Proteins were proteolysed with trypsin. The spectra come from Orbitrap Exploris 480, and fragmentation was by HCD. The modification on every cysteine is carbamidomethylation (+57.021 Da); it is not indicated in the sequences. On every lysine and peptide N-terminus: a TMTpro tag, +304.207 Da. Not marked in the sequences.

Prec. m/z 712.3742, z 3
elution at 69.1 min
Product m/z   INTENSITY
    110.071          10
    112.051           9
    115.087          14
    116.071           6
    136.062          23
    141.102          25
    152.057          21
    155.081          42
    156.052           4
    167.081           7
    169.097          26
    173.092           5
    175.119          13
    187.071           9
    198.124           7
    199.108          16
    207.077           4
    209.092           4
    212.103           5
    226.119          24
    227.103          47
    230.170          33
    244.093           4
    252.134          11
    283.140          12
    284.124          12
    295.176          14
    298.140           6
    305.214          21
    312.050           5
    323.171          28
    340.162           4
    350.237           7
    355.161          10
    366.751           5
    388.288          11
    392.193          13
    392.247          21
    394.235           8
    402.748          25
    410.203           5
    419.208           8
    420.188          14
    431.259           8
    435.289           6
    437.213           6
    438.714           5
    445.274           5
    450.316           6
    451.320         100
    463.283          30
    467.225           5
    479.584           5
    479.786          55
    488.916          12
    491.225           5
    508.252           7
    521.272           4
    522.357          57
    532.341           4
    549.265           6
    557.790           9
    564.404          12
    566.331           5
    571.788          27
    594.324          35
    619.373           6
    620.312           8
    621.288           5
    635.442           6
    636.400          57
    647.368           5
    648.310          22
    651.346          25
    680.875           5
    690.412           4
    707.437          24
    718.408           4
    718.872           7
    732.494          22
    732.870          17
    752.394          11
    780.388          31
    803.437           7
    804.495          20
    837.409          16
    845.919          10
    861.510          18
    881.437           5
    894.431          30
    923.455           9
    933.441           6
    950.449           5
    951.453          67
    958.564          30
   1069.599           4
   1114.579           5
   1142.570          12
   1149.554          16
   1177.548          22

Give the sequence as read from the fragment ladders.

Precursor: m/z 712.3742; charge: 3+; neutral mass: 2134.101 Da.

y ions, from the C-terminus, starting at water plus a proton (19.018):
y1 451.320: +432.302 = K(+304.21)
y2 522.357: +71.037 = A
y3 636.400: +114.043 = N
y4 707.437: +71.037 = A
y5 804.495: +97.058 = P
y6 861.510: +57.015 = G
y7 958.564: +97.054 = P
Delta (MH+ - last y): 1176.54 = a gap, not read here

The b ladder begins at 1.007 (a proton) and is read from the N-terminus:
b1 392.247: +391.240 = S with the terminal +304.21
b2 463.283: +71.036 = A
b3 594.324: +131.041 = M
b4 651.346: +57.022 = G
b5 780.388: +129.042 = E
b6 837.409: +57.021 = G
b7 894.431: +57.022 = G
b8 951.453: +57.022 = G
b10 1177.548: +226.095 = perhaps E + P (order unknown)

Result: SAMGEGGG[226.095]PGPANAK, incomplete where a mass is shown.

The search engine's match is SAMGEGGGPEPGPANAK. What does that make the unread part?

- PE: calculated 226.095, observed 226.095
Calculated mass 2134.097 Da; observed 2134.101 Da.

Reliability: almost certain, 99%
Fragment matches:
ion	m/z
y1	451.320
y2	522.357
y3	636.400
y4	707.437
y5	804.495
y5^2	402.748
y6	861.510
y6^2	431.259
y7	958.564
y7^2	479.786
b1	392.247
b2	463.283
b3	594.324
b4	651.346
b5	780.388
b6	837.409
b7	894.431
b8	951.453
b10	1177.548
y3-17	619.373
y4-17	690.412
y5-17^2	394.235
y8-18	1069.599
b2-18	445.274
b8-18	933.441
a2	435.289
a3	566.331
a5	752.394
a8	923.455
a10	1149.554
int(PA-28)	141.102
int(GP)	155.081
int(PA)	169.097
int(GE)	187.071
int(PE-28)	199.108
int(PE-18)	209.092
int(GGP)	212.103
int(GPA)	226.119
int(PE)	227.103
int(GEG)	244.093
int(PGP)	252.134
int(PAN)	283.140
int(GPE)	284.124
int(PGPA)	323.171
int(GPAN)	340.162
int(PGPAN)	437.213
int(PGPANA)	508.252
int(PEPGPA)	549.265
whole tag	305.214